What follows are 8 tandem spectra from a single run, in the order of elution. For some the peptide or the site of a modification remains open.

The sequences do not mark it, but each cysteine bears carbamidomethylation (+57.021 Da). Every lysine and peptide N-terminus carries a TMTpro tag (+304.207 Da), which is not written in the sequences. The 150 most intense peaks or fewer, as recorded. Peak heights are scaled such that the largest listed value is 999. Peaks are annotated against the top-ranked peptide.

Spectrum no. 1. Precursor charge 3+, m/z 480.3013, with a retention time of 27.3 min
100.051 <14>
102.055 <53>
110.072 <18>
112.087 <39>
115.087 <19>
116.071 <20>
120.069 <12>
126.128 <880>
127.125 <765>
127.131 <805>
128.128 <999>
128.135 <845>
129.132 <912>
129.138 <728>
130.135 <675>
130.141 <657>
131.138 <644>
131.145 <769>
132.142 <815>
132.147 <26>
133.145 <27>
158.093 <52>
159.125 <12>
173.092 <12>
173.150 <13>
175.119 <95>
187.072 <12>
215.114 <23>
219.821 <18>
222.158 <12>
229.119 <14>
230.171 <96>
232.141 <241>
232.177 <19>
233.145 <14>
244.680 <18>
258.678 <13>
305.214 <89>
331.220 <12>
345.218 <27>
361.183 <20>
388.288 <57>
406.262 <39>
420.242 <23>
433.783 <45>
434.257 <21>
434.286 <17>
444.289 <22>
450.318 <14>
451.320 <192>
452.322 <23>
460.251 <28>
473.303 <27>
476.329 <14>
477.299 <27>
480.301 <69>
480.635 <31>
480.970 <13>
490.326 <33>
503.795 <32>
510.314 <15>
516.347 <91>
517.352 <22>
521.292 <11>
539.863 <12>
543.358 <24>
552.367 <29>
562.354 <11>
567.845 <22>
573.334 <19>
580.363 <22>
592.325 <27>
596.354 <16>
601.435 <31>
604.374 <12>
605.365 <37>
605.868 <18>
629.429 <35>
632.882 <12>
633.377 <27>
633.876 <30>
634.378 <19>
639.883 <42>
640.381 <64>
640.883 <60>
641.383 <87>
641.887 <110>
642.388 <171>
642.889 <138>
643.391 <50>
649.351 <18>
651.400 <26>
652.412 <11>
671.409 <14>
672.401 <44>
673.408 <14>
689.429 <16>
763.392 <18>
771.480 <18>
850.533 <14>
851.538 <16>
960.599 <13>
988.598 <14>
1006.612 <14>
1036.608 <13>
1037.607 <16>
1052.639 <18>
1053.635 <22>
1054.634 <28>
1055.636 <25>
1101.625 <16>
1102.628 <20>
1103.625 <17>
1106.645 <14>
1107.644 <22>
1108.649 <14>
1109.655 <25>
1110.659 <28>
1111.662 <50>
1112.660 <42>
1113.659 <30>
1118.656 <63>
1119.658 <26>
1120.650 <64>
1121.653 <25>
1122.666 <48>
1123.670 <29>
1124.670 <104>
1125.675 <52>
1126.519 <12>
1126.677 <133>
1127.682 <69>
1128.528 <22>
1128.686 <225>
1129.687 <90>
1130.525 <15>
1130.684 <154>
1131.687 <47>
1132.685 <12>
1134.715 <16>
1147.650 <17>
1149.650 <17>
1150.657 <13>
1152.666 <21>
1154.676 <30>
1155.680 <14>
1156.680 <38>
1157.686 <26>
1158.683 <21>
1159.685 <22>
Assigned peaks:
175.119 → y1 +R
232.141 → y2 +G
361.183 → y3 +E
460.251 → y4 +V
573.334 → y5 +I
434.257 → b1 +E
433.783 → b2²⁺ +K
490.326 → b3²⁺ +I
539.863 → b4²⁺ +V
158.093 → y1-NH3
215.114 → y2-NH3
406.262 → a1
480.301 → precursor³⁺
102.055 → E immonium
112.087 → R-NH3 immonium
305.214 → cleaved tag
126.128 → reporter
127.125 → reporter
127.131 → reporter
128.128 → reporter
128.135 → reporter
129.132 → reporter
129.138 → reporter
130.135 → reporter
130.141 → reporter
131.138 → reporter
131.145 → reporter
132.142 → reporter
132.147 → reporter
133.145 → reporter
233.145 → y2 M+1
434.286 → b2²⁺ M+1
480.635 → precursor³⁺ M+1
480.970 → precursor³⁺ M+2
Hits:
* EKIVEGR: 99%
Share of listed intensity explained: 72%

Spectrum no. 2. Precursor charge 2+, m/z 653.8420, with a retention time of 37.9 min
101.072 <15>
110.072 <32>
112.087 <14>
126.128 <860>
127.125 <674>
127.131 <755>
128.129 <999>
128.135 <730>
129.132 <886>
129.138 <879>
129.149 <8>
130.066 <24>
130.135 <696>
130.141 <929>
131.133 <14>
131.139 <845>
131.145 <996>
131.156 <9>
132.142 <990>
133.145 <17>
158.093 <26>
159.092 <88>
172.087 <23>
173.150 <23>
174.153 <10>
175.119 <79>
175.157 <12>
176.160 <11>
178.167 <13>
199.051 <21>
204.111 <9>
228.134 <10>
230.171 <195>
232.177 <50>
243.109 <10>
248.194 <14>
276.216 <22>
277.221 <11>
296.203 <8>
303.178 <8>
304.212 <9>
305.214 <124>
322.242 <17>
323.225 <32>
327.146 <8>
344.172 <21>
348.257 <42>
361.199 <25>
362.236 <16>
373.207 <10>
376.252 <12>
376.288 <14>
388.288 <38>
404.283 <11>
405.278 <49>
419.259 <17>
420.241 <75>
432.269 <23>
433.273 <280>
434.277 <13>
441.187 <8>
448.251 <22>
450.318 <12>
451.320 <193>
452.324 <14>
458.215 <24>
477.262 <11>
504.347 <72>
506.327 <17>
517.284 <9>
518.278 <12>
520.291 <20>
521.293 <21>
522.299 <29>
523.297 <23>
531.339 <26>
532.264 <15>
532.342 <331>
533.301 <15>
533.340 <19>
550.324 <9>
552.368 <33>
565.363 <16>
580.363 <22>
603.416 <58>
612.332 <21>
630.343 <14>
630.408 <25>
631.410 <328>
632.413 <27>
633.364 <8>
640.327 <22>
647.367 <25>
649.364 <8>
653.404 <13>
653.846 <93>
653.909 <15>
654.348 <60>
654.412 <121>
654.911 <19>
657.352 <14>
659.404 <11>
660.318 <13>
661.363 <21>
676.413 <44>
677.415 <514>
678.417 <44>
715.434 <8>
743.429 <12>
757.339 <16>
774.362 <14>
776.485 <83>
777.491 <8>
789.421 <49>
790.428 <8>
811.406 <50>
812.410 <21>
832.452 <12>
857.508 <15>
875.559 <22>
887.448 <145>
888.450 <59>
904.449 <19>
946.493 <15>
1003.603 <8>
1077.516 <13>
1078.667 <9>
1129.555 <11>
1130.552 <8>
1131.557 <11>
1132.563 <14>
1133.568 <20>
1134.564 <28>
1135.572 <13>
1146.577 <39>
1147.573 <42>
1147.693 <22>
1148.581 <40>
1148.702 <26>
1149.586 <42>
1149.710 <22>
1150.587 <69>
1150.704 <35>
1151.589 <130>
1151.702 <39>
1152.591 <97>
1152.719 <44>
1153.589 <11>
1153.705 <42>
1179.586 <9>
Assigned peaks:
175.119 → y1 +R
361.199 → y2 +W
532.264 → y4 +GN
660.318 → y5 +Q
774.362 → y6 +N
887.448 → y7 +I
420.241 → b1 +D
647.367 → b3 +IN
832.452 → b5 +QG
946.493 → b6 +N
1132.563 → b7 +W
158.093 → y1-NH3
344.172 → y2-NH3
458.215 → y3-NH3
757.339 → y6-NH3
630.343 → b3-NH3
653.846 → precursor²⁺
101.072 → Q immonium
112.087 → R-NH3 immonium
159.092 → W immonium
305.214 → cleaved tag
126.128 → reporter
127.125 → reporter
127.131 → reporter
128.129 → reporter
128.135 → reporter
129.132 → reporter
129.138 → reporter
130.135 → reporter
130.141 → reporter
131.133 → reporter
131.139 → reporter
131.145 → reporter
132.142 → reporter
133.145 → reporter
654.348 → precursor²⁺ M+1
888.450 → y7 M+1
1133.568 → b7 M+1
Hits:
* DINQGNWR: 90%
Share of listed intensity explained: 72%

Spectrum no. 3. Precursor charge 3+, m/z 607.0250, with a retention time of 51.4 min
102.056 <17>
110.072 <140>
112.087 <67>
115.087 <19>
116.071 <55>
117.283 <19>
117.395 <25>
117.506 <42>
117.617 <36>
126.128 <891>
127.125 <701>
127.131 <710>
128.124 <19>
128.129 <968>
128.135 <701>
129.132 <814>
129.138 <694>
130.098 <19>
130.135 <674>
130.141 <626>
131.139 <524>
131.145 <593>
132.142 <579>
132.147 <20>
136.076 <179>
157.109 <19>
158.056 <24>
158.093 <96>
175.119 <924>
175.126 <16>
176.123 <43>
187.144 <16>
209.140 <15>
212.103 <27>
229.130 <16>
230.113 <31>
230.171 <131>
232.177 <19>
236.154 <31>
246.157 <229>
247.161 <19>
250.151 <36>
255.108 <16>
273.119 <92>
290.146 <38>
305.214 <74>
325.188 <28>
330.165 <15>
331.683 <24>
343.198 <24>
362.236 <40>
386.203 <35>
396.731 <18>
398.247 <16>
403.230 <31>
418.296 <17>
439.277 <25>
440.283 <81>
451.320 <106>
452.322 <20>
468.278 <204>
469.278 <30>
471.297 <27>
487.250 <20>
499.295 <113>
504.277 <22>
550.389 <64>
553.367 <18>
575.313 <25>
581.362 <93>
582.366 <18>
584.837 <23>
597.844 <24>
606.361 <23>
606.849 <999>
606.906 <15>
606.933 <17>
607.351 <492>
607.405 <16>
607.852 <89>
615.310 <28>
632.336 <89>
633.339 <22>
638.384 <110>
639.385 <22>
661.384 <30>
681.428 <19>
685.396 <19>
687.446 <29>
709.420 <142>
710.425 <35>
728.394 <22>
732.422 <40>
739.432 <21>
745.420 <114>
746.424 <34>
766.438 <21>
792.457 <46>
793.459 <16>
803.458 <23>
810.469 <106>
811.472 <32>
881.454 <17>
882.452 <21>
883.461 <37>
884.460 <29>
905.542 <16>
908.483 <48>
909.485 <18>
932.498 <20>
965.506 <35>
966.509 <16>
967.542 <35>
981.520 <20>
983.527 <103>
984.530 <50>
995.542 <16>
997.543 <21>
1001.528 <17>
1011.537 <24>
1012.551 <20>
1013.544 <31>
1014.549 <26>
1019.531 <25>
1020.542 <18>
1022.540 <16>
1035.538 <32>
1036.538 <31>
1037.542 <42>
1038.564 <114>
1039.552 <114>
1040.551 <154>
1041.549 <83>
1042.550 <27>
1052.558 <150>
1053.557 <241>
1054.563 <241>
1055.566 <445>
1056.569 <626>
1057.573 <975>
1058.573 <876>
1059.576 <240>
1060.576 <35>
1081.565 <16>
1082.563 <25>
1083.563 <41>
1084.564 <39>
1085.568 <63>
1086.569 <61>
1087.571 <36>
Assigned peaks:
451.320 → y1 +K
550.389 → y2 +V
687.446 → y3 +H
418.296 → b1 +L
661.384 → b4 +GEG
732.422 → b5 +A
803.458 → b6 +A
932.498 → b7 +E
1019.531 → b8 +S
1001.528 → b8-H2O
102.056 → E immonium
110.072 → H immonium
305.214 → cleaved tag
126.128 → reporter
127.125 → reporter
127.131 → reporter
128.124 → reporter
128.129 → reporter
128.135 → reporter
129.132 → reporter
129.138 → reporter
130.135 → reporter
130.141 → reporter
131.139 → reporter
131.145 → reporter
132.142 → reporter
132.147 → reporter
452.322 → y1 M+1
1020.542 → b8 M+1
Hits:
* LGEGAAESLHVK: 90%
Share of listed intensity explained: 45%
Probably mixed in: YITGLDAR (2+), giving y1 175.119, y2 246.157, b2 581.362, y6 632.336, b4 739.432, y7 745.420, b6 967.542

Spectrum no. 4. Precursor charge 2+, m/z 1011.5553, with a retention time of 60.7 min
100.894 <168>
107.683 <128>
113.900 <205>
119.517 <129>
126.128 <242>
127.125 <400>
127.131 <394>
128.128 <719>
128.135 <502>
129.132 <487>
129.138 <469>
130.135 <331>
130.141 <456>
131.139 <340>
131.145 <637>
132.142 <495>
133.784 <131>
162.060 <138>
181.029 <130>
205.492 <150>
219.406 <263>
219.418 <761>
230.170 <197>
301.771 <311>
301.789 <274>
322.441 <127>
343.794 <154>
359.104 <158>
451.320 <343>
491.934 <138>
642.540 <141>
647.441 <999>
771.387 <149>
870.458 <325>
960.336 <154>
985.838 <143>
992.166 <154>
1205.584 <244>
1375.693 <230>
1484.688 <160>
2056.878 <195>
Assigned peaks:
451.320 → y1 +K
647.441 → y3 +PV
771.387 → b4
870.458 → b5 +V
1205.584 → b8 +YGD
1375.693 → b10 +AV
126.128 → reporter
127.125 → reporter
127.131 → reporter
128.128 → reporter
128.135 → reporter
129.132 → reporter
129.138 → reporter
130.135 → reporter
130.141 → reporter
131.139 → reporter
131.145 → reporter
132.142 → reporter
Hits:
* SYESVYGDAVPVK: 90%
Share of listed intensity explained: 63%

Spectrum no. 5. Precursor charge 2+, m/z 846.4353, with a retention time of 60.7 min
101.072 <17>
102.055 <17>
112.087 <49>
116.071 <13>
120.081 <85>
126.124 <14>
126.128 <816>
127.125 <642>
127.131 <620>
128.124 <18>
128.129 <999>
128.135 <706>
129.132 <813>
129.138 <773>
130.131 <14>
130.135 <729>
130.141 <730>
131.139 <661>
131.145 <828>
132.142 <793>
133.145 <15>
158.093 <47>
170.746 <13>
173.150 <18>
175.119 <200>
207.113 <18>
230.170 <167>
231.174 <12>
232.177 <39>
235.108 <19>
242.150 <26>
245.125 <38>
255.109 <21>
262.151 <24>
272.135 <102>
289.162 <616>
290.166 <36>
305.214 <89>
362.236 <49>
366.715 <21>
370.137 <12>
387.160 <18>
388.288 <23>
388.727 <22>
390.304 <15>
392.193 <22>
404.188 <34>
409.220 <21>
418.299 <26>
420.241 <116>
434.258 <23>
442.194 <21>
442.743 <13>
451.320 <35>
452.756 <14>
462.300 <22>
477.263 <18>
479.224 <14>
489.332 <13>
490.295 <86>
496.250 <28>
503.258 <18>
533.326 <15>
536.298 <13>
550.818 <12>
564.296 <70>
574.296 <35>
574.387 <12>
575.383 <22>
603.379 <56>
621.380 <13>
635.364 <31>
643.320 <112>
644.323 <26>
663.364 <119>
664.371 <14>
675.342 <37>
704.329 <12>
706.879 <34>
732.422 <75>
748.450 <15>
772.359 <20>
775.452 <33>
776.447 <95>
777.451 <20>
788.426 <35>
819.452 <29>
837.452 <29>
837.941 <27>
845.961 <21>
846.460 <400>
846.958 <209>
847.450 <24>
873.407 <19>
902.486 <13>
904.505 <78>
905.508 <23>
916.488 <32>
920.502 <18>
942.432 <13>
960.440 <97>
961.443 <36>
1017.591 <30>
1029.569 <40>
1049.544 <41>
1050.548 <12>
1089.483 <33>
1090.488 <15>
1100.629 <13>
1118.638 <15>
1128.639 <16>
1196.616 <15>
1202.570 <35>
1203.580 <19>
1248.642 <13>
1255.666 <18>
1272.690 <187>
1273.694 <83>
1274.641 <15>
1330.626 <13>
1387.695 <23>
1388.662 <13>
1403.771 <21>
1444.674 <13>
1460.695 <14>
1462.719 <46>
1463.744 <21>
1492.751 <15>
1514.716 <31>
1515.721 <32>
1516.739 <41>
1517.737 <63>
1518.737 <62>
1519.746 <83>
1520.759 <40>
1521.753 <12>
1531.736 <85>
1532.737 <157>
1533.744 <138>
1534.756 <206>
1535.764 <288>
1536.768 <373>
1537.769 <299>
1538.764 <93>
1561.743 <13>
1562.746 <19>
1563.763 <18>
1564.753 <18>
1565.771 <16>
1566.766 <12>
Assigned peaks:
175.119 → y1 +R
262.151 → y2 +S
409.220 → y3 +F
496.250 → y4 +S
643.320 → y5 +F
772.359 → y6 +E
873.407 → y7 +T
960.440 → y8 +S
1089.483 → y9 +E
1202.570 → y10 +L
1330.626 → y11 +Q
362.236 → b1 +G
490.295 → b2 +Q
603.379 → b3 +L
732.422 → b4 +E
819.452 → b5 +S
920.502 → b6 +T
1049.544 → b7 +E
1196.616 → b8 +F
1517.737 → b11 +SFS
158.093 → y1-NH3
245.125 → y2-NH3
392.193 → y3-NH3
479.224 → y4-NH3
942.432 → y8-H2O
902.486 → b6-H2O
462.300 → a2
575.383 → a3
101.072 → Q immonium
102.055 → E immonium
112.087 → R-NH3 immonium
120.081 → F immonium
305.214 → cleaved tag
126.124 → reporter
126.128 → reporter
127.125 → reporter
127.131 → reporter
128.124 → reporter
128.129 → reporter
128.135 → reporter
129.132 → reporter
129.138 → reporter
130.131 → reporter
130.135 → reporter
130.141 → reporter
131.139 → reporter
131.145 → reporter
132.142 → reporter
133.145 → reporter
644.323 → y5 M+1
961.443 → y8 M+1
1050.548 → b7 M+1
1090.488 → y9 M+1
1203.580 → y10 M+1
1518.737 → b11 M+1
1519.746 → b11 M+2
1520.759 → b11 M+3
Hits:
* GQLESTEFSFSR: 99%
Share of listed intensity explained: 67%
Probably mixed in: DGSVLQLTAVDNR (2+), giving y2 289.162, y3 404.188, b2 477.263, y4 503.258, b3 564.296, y5 574.296, b4 663.364, y6 675.342, b5 776.447, y7 788.426, b6 904.505, y8 916.488, b7 1017.591, y9 1029.569, b8 1118.638, y10 1128.639, y12 1272.690, b11 1403.771

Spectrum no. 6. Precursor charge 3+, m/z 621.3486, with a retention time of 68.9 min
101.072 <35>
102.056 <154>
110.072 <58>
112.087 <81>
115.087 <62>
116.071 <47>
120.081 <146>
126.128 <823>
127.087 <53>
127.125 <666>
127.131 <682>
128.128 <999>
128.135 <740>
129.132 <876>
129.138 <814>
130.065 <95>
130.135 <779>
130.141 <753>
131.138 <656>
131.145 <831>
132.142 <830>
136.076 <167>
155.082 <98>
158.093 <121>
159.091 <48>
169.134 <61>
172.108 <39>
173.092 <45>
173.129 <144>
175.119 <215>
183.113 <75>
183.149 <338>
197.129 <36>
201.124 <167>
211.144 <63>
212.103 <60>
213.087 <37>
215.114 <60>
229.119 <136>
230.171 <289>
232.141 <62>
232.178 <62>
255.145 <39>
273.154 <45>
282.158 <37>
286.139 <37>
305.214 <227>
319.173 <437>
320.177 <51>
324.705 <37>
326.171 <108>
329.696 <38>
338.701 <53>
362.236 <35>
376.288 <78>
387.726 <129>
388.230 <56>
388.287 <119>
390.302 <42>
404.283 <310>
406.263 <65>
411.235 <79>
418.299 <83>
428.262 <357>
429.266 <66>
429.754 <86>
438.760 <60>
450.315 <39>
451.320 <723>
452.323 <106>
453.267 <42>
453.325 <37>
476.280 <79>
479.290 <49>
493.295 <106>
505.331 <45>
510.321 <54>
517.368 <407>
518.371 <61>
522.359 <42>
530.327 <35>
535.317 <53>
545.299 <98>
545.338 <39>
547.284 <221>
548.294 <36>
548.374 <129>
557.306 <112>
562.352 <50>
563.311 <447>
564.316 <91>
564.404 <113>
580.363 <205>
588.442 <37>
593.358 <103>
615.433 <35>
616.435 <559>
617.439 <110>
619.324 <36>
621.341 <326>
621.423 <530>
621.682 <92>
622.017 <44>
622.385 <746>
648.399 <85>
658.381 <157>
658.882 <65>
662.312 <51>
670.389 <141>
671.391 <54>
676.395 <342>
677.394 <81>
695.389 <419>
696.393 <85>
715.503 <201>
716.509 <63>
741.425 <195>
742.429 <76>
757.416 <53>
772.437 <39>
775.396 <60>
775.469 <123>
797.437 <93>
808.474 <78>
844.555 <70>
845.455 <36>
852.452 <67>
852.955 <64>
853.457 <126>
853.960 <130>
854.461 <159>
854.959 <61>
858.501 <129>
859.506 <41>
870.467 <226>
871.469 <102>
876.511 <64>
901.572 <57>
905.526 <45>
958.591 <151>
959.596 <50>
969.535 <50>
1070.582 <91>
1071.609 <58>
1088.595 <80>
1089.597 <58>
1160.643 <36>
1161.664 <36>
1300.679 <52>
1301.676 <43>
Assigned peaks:
175.119 → y1 +R
232.141 → y2 +G
319.173 → y3 +S
547.284 → y5 +LD
662.312 → y6 +D
775.396 → y7 +L
1088.595 → y10 +LSI
1300.679 → y12 +PD
406.263 → b1 +T
387.726 → b4²⁺ +RPD
658.381 → b9²⁺
772.437 → b11²⁺ +LD
158.093 → y1-NH3
215.114 → y2-NH3
870.467 → y8-H2O
1070.582 → y10-H2O
545.338 → b2-NH3
757.416 → b4-NH3
535.317 → b7-H2O²⁺
112.087 → R-NH3 immonium
305.214 → cleaved tag
126.128 → reporter
127.125 → reporter
127.131 → reporter
128.128 → reporter
128.135 → reporter
129.132 → reporter
129.138 → reporter
130.135 → reporter
130.141 → reporter
131.138 → reporter
131.145 → reporter
132.142 → reporter
320.177 → y3 M+1
388.230 → b4²⁺ M+1
658.882 → b9²⁺ M+1
871.469 → y8-H2O M+1
1089.597 → y10 M+1
1301.676 → y12 M+1
Hits:
* TRPDLSILDLDSGR: 99%
Share of listed intensity explained: 48%

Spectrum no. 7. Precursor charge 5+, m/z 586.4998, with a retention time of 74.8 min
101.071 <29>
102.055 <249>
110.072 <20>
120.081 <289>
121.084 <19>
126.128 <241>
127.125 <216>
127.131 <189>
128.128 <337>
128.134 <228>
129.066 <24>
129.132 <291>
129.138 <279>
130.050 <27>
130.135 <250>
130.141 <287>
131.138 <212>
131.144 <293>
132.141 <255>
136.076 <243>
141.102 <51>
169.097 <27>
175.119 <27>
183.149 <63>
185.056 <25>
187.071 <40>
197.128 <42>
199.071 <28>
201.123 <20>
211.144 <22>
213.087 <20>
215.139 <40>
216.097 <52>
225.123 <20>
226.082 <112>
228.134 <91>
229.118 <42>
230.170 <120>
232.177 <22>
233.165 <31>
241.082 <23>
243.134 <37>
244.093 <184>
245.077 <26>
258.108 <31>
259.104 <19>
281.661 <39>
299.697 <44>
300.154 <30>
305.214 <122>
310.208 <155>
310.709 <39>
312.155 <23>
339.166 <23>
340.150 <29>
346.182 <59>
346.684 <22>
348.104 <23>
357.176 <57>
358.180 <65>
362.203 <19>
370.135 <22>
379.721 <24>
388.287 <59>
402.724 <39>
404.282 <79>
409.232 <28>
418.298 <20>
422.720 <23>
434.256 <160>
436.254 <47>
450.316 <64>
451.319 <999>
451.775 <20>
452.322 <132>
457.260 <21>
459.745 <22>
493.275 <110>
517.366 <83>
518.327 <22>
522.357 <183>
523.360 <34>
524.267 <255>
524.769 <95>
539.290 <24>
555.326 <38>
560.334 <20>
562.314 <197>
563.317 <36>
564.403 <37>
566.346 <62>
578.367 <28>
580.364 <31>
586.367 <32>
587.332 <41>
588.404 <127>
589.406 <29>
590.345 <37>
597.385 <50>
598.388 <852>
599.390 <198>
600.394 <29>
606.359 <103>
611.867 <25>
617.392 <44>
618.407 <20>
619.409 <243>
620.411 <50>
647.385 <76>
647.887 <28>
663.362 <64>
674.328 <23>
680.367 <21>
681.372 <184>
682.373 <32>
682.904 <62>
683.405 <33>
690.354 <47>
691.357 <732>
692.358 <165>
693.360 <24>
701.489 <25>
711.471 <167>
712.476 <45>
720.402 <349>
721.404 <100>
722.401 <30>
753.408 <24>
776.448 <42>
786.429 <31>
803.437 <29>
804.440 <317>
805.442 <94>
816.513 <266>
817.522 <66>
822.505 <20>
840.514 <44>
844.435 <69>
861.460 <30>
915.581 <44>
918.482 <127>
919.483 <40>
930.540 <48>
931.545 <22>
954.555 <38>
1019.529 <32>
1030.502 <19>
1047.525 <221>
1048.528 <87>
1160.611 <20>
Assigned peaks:
451.319 → y1 +K
522.357 → y2 +A
619.409 → y3 +P
310.208 → y3²⁺
436.254 → b1 +M
493.275 → b2 +G
606.359 → b3 +I
720.402 → b4 +N
930.540 → b6 +PI
578.367 → a3
216.097 → internal SAG
258.108 → internal AGE
259.104 → internal SGN
300.154 → internal GEL
358.180 → internal PIM[Oxidation]
102.055 → E immonium
305.214 → cleaved tag
126.128 → reporter
127.125 → reporter
127.131 → reporter
128.128 → reporter
128.134 → reporter
129.132 → reporter
129.138 → reporter
130.135 → reporter
130.141 → reporter
131.138 → reporter
131.144 → reporter
132.141 → reporter
310.709 → y3²⁺ M+1
452.322 → y1 M+1
523.360 → y2 M+1
620.411 → y3 M+1
721.404 → b4 M+1
722.401 → b4 M+2
931.545 → b6 M+1
Hits:
* MGINPIM[Oxidation]MSAGELESGNAGEPAK: 80%
* MGINPIMM[Oxidation]SAGELESGNAGEPAK: 10%

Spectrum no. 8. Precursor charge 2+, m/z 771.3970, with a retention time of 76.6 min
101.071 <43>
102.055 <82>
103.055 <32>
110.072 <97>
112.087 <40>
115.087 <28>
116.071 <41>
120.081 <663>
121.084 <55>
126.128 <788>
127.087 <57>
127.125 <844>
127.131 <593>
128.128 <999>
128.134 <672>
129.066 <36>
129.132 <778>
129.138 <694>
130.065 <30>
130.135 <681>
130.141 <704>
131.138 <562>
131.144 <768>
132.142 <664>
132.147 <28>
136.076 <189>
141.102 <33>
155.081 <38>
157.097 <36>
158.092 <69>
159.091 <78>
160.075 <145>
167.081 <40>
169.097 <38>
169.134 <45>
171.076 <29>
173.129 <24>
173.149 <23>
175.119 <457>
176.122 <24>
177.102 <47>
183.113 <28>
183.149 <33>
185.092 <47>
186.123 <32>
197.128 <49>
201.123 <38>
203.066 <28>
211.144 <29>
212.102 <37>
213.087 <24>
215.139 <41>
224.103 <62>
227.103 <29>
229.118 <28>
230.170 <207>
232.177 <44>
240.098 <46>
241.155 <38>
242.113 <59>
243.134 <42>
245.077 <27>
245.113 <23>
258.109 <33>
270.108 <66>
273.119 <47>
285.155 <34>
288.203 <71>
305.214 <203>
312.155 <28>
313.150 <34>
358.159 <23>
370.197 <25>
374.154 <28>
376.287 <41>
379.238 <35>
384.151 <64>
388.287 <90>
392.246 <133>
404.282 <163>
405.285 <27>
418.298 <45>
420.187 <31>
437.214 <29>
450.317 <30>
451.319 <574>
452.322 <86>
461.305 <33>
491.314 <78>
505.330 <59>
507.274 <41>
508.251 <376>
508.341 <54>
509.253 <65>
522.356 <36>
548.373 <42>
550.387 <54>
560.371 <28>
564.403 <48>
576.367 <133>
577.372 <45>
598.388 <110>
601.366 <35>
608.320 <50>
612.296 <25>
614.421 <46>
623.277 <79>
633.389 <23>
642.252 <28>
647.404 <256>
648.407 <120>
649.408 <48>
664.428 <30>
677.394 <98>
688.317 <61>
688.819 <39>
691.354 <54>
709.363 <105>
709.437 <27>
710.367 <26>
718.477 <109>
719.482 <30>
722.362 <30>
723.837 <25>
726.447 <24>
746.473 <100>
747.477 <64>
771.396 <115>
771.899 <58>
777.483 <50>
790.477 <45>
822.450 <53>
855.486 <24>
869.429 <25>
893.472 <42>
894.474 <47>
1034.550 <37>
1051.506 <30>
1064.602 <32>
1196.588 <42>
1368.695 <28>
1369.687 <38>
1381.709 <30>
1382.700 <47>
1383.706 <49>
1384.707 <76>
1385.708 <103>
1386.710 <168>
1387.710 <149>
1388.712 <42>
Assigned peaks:
175.119 → y1 +R
437.214 → y3 +FD
508.251 → y4 +A
623.277 → y5 +D
392.246 → b1 +S
491.314 → b2 +V
677.394 → b3 +W
790.477 → b4 +L
1034.550 → b6 +ED
158.092 → y1-NH3
273.119 → y2-NH3
420.187 → y3-NH3
771.396 → precursor²⁺
358.159 → internal LED
102.055 → E immonium
112.087 → R-NH3 immonium
120.081 → F immonium
159.091 → W immonium
305.214 → cleaved tag
126.128 → reporter
127.125 → reporter
127.131 → reporter
128.128 → reporter
128.134 → reporter
129.132 → reporter
129.138 → reporter
130.135 → reporter
130.141 → reporter
131.138 → reporter
131.144 → reporter
132.142 → reporter
132.147 → reporter
121.084 → F immonium M+1
176.122 → y1 M+1
509.253 → y4 M+1
771.899 → precursor²⁺ M+1
Hits:
* SVWLEDAFDR: 99%
Share of listed intensity explained: 64%

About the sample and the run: Source organism: Arabidopsis thaliana. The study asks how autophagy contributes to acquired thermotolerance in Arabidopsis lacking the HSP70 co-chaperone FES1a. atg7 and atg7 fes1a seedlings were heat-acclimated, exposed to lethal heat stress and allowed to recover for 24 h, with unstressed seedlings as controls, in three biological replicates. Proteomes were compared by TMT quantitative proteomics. Sample details: material: seedlings; medium: MS solid medium. Protease for the digest: trypsin. Instrument: Q Exactive HF, HCD.